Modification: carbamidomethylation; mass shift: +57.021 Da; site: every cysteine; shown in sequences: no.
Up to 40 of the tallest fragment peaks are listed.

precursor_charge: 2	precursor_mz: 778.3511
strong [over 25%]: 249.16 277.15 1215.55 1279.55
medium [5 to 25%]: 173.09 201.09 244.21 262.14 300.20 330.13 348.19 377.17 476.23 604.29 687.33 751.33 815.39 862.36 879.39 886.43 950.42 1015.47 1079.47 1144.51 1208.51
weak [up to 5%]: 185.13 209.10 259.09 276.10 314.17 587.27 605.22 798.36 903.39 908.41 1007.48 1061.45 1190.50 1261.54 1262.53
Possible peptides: {"YLAEEAQM[+15.9949]QVDDK": "confident, 99%"}
PTMs: oxidation on M8
Molecular formula: C65H102N16O26S
Matched intensity: 93%
Bond coverage: 10 of 12
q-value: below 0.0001
Source protein: Heat shock protein 70, putative (EHI_197860, C4M8K8)
Protein's organism: Entamoeba histolytica
Order taken from the database: Y1-L2, D12-K13
Peak assignments: [(173.09, "int. AE-CO"), (185.13, "int. LA"), (201.09, "int. AE"), (249.16, "a2"), (259.09, "int. EE"), (262.14, "y2"), (276.10, "int. QM[+15.9949]"), (277.15, "b2"), (314.17, "int. LAE"), (330.13, "int. AEE"), (348.19, "b3"), (377.17, "y3"), (476.23, "y4"), (587.27, "y5-NH3"), (604.29, "y5"), (687.33, "y6-CH4SO"), (751.33, "y6"), (815.39, "y7-CH4SO"), (862.36, "y7-NH3"), (879.39, "y7"), (886.43, "y8-CH4SO"), (950.42, "y8"), (1015.47, "y9-CH4SO"), (1061.45, "y9-H2O"), (1079.47, "y9"), (1144.51, "y10-CH4SO"), (1190.50, "y10-H2O"), (1208.51, "y10"), (1215.55, "y11-CH4SO"), (1261.54, "y11-H2O"), (1262.53, "y11-NH3"), (1279.55, "y11")]

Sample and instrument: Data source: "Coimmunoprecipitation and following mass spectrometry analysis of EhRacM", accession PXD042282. This sample is of Entamoeba histolytica HM-1:IMSS origin. The sample: strain: HM-1:IMSS; material: trophozoites; genotype: empty vector (pEhEx-HA mock); treatment: DSP crosslinking; medium: BIS medium; extract: anti-HA co-immunoprecipitation eluate. The digestion used trypsin. These spectra were measured on Orbitrap Fusion Lumos.